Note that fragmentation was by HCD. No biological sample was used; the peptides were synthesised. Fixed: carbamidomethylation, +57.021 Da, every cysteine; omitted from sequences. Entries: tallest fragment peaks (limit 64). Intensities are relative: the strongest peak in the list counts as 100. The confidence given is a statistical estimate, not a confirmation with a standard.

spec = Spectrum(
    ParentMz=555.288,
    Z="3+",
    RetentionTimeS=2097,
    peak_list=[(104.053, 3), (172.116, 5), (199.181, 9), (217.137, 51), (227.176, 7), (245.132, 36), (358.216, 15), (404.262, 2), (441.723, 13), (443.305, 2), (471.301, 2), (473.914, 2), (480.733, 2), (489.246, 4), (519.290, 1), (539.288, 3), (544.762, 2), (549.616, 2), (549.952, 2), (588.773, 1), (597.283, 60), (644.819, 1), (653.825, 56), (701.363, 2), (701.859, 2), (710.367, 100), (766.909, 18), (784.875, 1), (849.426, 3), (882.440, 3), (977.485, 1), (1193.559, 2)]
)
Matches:
1. MLLISEQGCLDKTR (prob. 99%)
Mods: only the fixed ones | Explained intensity: 94% | Cleavages seen: 8 of 13 | Observed mass: 1662.842 Da | Order taken from the database: S5-E6, G8-L10, K12-R14
Ion assignments:
m/z 404.262: y3
m/z 519.290: y4
m/z 849.426: y7
m/z 977.485: y8
m/z 489.246: y8 2+
m/z 1193.559: y10
m/z 597.283: y10 2+
m/z 653.825: y11 2+
m/z 710.367: y12 2+
m/z 473.914: y12 3+
m/z 766.909: y13 2+
m/z 245.132: b2
m/z 358.216: b3
m/z 471.301: b4
m/z 480.733: y8-NH3 2+
m/z 544.762: y9-H2O 2+
m/z 588.773: y10-NH3 2+
m/z 644.819: y11-H2O 2+
m/z 701.363: y12-H2O 2+
m/z 701.859: y12-NH3 2+
m/z 217.137: a2
m/z 443.305: a4
m/z 549.616: precursor-NH3 3+
m/z 199.181: int. LL-CO
m/z 227.176: int. LL
m/z 104.053: Imm-M
m/z 549.952: precursor-NH3 3+ isotope